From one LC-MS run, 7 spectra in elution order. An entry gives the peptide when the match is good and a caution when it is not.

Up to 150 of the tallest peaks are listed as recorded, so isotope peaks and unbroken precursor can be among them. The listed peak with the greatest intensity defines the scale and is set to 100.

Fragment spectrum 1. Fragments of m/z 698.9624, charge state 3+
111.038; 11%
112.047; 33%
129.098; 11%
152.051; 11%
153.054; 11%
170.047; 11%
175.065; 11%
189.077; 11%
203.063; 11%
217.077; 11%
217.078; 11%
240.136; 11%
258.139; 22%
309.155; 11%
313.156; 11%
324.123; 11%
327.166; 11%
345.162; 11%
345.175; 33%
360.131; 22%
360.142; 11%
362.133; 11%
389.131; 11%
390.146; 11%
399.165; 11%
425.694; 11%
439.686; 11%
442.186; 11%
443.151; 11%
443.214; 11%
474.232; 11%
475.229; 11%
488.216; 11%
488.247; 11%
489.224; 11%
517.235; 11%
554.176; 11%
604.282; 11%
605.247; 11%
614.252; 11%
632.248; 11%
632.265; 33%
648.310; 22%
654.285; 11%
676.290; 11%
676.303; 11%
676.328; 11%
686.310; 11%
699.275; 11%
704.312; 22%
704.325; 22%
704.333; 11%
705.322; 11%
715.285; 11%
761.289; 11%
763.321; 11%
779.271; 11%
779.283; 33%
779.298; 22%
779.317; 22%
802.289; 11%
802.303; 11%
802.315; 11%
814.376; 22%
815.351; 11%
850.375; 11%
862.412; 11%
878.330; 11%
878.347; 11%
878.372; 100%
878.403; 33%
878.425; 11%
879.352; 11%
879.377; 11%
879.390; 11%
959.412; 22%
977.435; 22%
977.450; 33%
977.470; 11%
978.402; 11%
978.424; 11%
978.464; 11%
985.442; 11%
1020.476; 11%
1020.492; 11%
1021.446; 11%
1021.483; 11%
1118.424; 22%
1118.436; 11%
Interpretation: DSADKDM(ox)VVSTQTEEKS(ph)E
Match confidence: fairly high
Also possible: none
Theoretical neutral mass: 2093.8348 Da
From protein: Uncharacterized protein (CHLRE_07g352850v5, A8IUC3)
Order taken from the database: D1-S2, A3-D4, S10-Q12, T13-E15, K16-E18
Peak identities: 203.063: b2; 217.078: y2-H3PO4; 345.175: y3-H3PO4; 360.142: internal TEE; 389.131: b4; 390.146: b7++; 439.686: b8++; 443.151: y3; 489.224: b9++; 517.235: b5; 554.176: y4-H2O; 614.252: b6-H2O; 632.248: b6; 704.312: y6-H3PO4; 715.285: b7-CH4SO; 761.289: b7-H2O; 779.283: b7; 802.289: y6; 878.347: b8; 959.412: b9-H2O; 977.435: b9; 1118.424: y9

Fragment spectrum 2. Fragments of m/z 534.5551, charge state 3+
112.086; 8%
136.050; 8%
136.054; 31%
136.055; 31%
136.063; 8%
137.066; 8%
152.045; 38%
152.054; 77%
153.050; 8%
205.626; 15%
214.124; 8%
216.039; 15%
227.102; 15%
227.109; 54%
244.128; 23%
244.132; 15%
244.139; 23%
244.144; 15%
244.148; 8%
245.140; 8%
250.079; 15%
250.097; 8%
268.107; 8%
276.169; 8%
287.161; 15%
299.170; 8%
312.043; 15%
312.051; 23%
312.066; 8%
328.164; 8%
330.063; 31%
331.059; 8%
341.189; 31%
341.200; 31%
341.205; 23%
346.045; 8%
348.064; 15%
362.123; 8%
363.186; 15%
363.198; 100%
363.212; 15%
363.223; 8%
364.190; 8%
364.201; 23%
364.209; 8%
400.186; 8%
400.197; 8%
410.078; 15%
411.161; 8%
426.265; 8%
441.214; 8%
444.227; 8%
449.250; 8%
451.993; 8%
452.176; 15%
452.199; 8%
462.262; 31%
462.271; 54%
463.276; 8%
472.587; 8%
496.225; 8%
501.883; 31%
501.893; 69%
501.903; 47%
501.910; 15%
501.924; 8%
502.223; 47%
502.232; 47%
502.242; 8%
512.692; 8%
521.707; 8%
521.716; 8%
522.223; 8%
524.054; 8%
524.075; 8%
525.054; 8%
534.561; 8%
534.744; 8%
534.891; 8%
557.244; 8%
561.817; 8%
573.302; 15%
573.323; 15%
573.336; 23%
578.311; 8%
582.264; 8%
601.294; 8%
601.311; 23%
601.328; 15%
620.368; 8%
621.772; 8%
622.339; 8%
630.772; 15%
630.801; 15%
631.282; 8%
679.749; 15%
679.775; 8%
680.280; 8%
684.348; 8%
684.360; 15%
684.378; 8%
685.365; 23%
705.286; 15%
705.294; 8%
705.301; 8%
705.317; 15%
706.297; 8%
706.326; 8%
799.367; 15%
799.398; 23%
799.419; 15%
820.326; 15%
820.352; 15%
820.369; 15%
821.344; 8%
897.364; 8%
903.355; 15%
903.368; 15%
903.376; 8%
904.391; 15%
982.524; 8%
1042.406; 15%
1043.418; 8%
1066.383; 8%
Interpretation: SRPPYT(ph)DY(ph)VSTR
Match confidence: high
Also possible: none
Theoretical neutral mass: 1600.6324 Da
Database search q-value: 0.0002
From protein: non-specific serine/threonine protein kinase (CHLRE_16g661100v5, A0A2K3CTL5)
Order taken from the database: S1-R2, P4-Y5, T11-R12
Peak identities: 112.086: imm. R-NH3; 227.109: b2-NH3; 244.139: b2; 245.140: b2 iso1; 276.169: y2; 341.189: b3; 363.198: y3; 400.186: b7-H3PO4++; 452.176: y7-H3PO4++; 462.271: y4; 463.276: y4 iso1; 501.893: p-H3PO4+++; 521.707: b8-H3PO4++; 601.311: b5; 630.772: y10-H3PO4++; 679.749: y10++; 684.348: b6-H3PO4; 705.286: y5; 799.367: b7-H3PO4; 820.326: y6; 897.364: b7; 903.355: y7-H3PO4; 1042.406: b8-H3PO4; 1043.418: b8-H3PO4 iso1

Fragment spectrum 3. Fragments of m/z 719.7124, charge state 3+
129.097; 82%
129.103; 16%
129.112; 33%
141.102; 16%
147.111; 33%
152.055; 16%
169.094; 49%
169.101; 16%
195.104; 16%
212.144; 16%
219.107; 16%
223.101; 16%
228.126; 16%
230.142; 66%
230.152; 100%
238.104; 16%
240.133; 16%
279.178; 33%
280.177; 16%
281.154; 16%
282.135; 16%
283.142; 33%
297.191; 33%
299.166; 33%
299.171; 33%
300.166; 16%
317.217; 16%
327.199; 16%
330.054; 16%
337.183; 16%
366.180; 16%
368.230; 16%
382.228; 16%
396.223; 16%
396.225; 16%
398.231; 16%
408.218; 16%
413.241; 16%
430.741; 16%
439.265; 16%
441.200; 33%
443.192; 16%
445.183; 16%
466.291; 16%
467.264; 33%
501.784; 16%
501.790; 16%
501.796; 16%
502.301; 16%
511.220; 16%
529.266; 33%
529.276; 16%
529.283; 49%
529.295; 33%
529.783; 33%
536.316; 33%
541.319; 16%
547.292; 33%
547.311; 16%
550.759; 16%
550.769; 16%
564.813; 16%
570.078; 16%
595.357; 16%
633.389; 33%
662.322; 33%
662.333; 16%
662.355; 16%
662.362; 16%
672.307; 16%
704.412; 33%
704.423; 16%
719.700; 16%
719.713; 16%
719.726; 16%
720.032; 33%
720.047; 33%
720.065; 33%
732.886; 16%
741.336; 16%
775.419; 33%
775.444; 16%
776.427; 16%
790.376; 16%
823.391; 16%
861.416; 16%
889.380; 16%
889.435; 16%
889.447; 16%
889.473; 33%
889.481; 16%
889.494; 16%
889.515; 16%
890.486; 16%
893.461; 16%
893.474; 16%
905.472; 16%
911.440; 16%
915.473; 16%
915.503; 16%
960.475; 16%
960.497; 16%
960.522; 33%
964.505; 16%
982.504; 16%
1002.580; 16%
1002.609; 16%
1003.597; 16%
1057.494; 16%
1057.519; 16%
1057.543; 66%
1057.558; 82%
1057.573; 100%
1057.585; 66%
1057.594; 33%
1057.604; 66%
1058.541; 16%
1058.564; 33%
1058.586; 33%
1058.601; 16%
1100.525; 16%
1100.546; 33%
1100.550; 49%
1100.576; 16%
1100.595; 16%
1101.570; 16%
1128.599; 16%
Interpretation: TKS(ph)PAKPAPAAPANLDTEVAK
Match confidence: fairly high
Also possible: none
Theoretical neutral mass: 2156.0878 Da
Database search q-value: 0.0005
From protein: PB1 domain-containing protein (CHLRE_10g430501v5, A0A2K3D9U2)
Order taken from the database: T1-K2, S3-K6, P9-A10, T17-E18, V19-A20
Peak identities: 129.103: y1-H2O; 147.111: y1; 230.152: b2; 240.133: internal APA; 283.142: internal PAN; 297.191: internal PAK; 299.171: b3-H3PO4; 317.217: y3; 368.230: internal AKPA; 382.228: b8-H3PO4++; 396.223: internal PANL; 396.225: b4-H3PO4; 467.264: b5-H3PO4; 501.790: b11-H3PO4++; 529.283: y10++; 529.295: y5-H2O; 529.783: y10++ iso1; 547.311: y5; 550.769: b11++; 595.357: b6-H3PO4; 662.333: y6; 719.700: p+++; 720.032: p+++ iso1; 732.886: y15++; 775.419: y7; 776.427: y7 iso1; 790.376: b7; 861.416: b8; 889.473: y8; 915.503: y19-H3PO4++; 960.497: y9; 1002.580: b11-H3PO4; 1057.558: y10; 1100.550: b11; 1128.599: y11

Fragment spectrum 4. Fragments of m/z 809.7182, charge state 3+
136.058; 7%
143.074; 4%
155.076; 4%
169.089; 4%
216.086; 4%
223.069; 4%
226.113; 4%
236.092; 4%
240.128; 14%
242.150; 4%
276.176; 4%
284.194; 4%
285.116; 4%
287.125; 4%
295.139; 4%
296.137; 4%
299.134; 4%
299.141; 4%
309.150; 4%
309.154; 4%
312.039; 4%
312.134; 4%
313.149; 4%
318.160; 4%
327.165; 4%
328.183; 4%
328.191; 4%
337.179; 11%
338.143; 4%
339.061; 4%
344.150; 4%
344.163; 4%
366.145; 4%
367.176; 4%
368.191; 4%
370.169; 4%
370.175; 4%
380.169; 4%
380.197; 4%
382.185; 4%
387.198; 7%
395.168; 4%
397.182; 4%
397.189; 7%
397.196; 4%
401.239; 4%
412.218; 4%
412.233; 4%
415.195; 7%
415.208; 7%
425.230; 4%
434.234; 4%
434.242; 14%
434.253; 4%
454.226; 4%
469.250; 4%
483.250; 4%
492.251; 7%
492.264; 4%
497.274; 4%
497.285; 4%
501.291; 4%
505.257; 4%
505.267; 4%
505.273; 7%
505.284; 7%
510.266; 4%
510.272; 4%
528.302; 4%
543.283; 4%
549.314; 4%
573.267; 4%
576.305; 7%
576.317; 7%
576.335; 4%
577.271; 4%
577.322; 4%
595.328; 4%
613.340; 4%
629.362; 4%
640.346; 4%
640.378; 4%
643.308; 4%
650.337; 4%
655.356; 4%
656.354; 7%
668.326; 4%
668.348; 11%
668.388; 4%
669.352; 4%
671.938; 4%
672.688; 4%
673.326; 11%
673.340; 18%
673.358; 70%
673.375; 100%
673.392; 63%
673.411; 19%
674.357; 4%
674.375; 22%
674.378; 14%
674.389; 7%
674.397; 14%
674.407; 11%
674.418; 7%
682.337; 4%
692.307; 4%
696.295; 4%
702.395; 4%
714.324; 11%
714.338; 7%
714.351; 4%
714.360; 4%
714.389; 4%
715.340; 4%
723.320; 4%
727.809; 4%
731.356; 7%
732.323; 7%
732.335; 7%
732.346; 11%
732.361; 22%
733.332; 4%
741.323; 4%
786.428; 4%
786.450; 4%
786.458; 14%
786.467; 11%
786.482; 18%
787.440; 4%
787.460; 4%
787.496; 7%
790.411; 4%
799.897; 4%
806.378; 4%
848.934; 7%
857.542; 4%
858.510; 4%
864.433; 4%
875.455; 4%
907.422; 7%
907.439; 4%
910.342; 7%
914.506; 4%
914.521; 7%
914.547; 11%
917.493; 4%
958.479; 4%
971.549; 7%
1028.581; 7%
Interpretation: AAGSGALGM(ox)PGASSTS(ph)GGGALPAASATR
Match confidence: very low
Also possible: AAGSGALGM(ox)PGASST(ph)SGGGALPAASATR (very low); AAGSGALGM(ox)PGASS(ph)TSGGGALPAASATR (very low); AAGSGALGM(ox)PGAS(ph)STSGGGALPAASATR (very low)
These differ only in where the modification sits.
From protein: Coatomer subunit gamma (CHLRE_06g310750v5, A0A2K3DRN1)
Peak identities (top candidate): 328.183: y7-H2O++; 337.179: y7++; 344.163: b5; 387.198: a6; 397.182: b6-H2O; 415.195: b6; 434.234: y4; 505.273: y5; 510.266: b7-H2O; 576.305: y6; 655.356: y7-H2O; 673.358: y7; 692.307: y15++; 714.324: b9-H2O; 732.335: b9; 733.332: b9 iso1; 786.458: y8; 914.521: y10

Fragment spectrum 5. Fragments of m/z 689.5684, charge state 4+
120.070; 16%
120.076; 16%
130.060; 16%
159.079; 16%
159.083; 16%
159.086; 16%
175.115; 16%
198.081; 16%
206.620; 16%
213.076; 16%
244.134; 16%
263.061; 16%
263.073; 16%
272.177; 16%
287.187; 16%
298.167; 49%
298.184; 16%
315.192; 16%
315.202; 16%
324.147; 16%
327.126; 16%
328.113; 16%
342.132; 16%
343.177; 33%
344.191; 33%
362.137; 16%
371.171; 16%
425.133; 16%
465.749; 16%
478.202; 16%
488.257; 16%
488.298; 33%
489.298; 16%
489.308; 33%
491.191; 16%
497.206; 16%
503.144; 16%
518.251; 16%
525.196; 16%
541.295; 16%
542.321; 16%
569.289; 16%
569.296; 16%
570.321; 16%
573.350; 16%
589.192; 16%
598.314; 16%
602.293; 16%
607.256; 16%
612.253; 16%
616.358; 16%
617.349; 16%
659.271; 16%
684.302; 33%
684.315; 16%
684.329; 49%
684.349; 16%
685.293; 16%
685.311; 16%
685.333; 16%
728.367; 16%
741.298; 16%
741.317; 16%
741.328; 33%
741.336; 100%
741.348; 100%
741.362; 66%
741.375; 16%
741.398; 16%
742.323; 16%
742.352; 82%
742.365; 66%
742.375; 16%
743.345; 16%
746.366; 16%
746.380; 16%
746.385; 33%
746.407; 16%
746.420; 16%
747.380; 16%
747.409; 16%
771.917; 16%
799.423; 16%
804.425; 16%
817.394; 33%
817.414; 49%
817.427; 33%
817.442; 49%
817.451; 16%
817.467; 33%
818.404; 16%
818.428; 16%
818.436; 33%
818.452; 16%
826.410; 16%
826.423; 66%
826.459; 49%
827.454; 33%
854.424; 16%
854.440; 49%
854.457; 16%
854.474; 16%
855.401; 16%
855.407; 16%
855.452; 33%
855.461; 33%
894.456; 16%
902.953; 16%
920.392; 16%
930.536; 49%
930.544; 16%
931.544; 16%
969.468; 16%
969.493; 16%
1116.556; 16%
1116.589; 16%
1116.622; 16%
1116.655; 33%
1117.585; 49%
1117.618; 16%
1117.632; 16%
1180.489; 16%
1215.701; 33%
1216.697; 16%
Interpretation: RWPEDGINT(ph)EDM(ox)VWLAEEANKR
Match confidence: fairly high
Also possible: none
Theoretical neutral mass: 2754.2109 Da
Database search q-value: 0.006
From protein: Uncharacterized protein (CHLRE_06g300550v5, A0A2K3DQY7)
Order taken from the database: R1-E4, N8-V13, A19-R22
Peak identities: 315.192: a2; 371.171: b6++; 465.749: y8++; 488.298: y4; 489.298: y4 iso1; 541.295: a4; 569.289: b4; 617.349: y5; 684.315: b5; 685.293: p-NH3++++; 728.367: y6-H2O; 741.328: b6; 746.380: y6; 799.423: y7-H2O; 817.414: y7; 826.423: a7; 854.424: b7; 1116.589: y9

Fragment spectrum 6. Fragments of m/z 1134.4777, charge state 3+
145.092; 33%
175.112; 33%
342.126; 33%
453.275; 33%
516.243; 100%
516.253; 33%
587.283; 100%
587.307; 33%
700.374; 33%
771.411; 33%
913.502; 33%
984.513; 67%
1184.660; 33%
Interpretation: TAAGSDDDEDEEDEAGGTAET(ph)AEAAAAALAPEDR
Match confidence: very low
Also possible: TAAGS(ph)DDDEDEEDEAGGTAETAEAAAAALAPEDR (very low); TAAGSDDDEDEEDEAGGT(ph)AETAEAAAAALAPEDR (very low); T(ph)AAGSDDDEDEEDEAGGTAETAEAAAAALAPEDR (very low)
These differ only in where the modification sits.
Peak identities (top candidate): 516.243: y4; 587.283: y5; 700.374: y6; 771.411: y7; 984.513: y10

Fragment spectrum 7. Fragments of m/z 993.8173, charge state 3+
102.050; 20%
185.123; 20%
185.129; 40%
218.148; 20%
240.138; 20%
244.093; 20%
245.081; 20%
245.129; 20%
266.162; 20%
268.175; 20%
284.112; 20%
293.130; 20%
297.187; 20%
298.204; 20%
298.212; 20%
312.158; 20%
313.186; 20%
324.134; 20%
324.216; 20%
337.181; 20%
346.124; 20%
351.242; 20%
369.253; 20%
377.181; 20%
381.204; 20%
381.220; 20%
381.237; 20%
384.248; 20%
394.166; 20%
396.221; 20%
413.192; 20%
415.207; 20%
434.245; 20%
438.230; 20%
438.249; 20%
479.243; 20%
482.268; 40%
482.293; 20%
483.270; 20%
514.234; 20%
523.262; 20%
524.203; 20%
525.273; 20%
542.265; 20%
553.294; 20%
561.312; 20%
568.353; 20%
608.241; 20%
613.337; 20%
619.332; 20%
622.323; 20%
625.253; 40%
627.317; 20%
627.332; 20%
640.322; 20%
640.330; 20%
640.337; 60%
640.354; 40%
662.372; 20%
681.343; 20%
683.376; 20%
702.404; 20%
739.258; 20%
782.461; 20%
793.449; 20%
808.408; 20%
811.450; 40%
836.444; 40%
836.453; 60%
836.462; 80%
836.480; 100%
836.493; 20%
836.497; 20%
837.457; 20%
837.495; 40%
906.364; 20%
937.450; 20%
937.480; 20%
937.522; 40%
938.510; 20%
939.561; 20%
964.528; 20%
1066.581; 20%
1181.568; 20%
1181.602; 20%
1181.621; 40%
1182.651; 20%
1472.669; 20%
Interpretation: LALAQANEVAAS(ph)ALES(ph)VDETPVSATYAK
Match confidence: medium
Also possible: LALAQANEVAASALES(ph)VDET(ph)PVSATYAK (very low)
These differ only in where the modification sits.
From protein: Major facilitator superfamily (MFS) profile domain-containing protein (CHLRE_16g663600v5, A0A2K3CTP7)
Peak identities (top candidate): 185.129: b2; 218.148: y2; 298.212: b3; 312.158: y6-NH3++; 351.242: b4-H2O; 369.253: b4; 381.220: y3; 482.268: y4; 483.270: y4 iso1; 553.294: y5; 568.353: b6; 622.323: y6-H2O; 640.330: y6; 836.453: y8; 937.480: y9; 964.528: b10-NH3; 1181.568: y11

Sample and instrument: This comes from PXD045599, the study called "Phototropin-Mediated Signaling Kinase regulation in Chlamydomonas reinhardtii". Organism(s): Chlamydomonas reinhardtii. The protein sample was treated with trypsin for digestion. Data acquired on TripleTOF 5600.